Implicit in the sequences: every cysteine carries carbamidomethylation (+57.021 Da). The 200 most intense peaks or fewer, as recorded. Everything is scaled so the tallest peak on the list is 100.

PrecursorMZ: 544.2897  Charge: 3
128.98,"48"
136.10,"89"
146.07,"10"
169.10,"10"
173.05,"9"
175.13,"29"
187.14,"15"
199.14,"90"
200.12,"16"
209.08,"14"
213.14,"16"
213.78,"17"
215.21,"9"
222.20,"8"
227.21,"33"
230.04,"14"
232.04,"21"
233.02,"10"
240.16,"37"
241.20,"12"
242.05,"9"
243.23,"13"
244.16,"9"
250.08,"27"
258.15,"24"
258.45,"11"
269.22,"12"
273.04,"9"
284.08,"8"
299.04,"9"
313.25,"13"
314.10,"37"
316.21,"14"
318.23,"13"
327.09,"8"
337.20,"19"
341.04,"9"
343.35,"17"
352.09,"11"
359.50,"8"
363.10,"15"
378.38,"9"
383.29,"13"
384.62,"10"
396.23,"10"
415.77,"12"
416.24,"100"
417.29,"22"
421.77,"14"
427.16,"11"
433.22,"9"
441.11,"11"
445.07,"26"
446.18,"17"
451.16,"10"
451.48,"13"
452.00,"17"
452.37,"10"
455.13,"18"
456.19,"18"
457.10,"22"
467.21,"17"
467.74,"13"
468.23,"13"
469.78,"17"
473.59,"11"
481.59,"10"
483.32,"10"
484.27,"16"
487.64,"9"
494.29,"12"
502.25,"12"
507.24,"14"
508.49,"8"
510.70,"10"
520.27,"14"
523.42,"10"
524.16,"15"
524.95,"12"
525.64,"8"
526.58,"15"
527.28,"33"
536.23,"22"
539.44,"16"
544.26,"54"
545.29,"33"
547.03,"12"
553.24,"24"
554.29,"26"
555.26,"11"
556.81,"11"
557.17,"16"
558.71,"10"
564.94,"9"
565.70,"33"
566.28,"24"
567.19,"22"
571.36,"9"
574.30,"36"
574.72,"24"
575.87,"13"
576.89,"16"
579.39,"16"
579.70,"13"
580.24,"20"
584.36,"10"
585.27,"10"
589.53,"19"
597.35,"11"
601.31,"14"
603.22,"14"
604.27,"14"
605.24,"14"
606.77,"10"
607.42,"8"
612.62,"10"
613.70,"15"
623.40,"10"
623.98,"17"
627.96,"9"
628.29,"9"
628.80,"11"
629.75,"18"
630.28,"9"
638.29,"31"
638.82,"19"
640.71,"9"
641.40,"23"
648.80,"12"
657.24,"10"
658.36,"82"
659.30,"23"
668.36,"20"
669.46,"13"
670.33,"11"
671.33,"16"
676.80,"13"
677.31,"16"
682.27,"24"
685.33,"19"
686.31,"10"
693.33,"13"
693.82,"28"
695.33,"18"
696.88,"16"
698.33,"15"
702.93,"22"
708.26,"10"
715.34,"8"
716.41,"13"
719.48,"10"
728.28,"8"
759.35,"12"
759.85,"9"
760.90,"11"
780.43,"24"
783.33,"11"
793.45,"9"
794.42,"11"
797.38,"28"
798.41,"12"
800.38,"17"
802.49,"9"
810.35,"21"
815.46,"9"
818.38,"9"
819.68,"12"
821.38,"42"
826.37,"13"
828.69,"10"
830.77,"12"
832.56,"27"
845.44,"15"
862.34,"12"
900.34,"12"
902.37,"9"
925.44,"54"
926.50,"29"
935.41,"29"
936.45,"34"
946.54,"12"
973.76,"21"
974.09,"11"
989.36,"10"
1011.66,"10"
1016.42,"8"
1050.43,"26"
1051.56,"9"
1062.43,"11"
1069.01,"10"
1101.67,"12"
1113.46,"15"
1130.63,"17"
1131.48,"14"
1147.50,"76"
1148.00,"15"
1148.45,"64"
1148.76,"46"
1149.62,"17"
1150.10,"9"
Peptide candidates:
* IIEKPDNYNQIQR 99%
Elemental formula: C71H115N21O23; Precursor error: -0.1 ppm; Bonds covered: 10 of 12; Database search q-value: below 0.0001; Protein: Light-independent protochlorophyllide reductase subunit N (chlN, Q115L3); Species: Trichodesmium erythraeum; Precursor neutral mass: 1629.847 Da; Order taken from the database: N9-Q10, I11-Q12
Fragment matches:
136.10,immonium Y
175.13,y1
199.14,a2
227.21,b2
416.24,y3
417.29,y3 isotope
484.27,b4
527.28,y4-NH3
574.30,y9²⁺
638.29,y10²⁺
658.36,y5
659.30,y5 isotope
702.93,y11²⁺
759.35,y12²⁺
810.35,b7
821.38,y6
935.41,y7
1050.43,y8
1051.56,y8 isotope
1147.50,y9

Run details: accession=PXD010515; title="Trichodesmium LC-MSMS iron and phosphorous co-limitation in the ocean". The sample analysed here came from Trichodesmium erythraeum IMS101. The proteins were cleaved with trypsin. MS instrument: Orbitrap Fusion. MS2 resolution: low (0.5 m/z tolerance).